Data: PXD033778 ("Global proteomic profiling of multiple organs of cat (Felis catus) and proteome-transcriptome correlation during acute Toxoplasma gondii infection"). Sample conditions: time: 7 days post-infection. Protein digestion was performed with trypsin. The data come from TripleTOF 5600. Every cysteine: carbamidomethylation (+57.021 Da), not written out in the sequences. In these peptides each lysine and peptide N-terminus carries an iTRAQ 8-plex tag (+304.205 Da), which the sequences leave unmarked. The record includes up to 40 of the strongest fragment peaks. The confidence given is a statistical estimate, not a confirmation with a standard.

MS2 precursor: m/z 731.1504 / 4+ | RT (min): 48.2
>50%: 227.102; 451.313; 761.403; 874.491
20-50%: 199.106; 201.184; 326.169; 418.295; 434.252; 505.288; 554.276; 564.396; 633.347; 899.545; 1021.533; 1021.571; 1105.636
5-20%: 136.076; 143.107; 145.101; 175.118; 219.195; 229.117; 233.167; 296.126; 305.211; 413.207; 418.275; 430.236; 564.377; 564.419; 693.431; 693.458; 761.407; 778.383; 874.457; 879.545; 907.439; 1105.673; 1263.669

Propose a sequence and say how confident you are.
EAQQLFLEPEVLDPESVELK
Reliability: 0.99

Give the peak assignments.
451.31: y1+; 564.40: y2+; 693.46: y3+; 879.55: y5+; 1105.64: y7+; 434.25: b1+; 505.29: b2+; 633.35: b3+; 761.41: b4+; 874.49: b5+; 1021.57: b6+; 1263.67: b8+; 326.17: int. PEV; 554.28: int. PEVLD; 305.21: cleaved tag

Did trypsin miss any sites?
Missed sites: 0.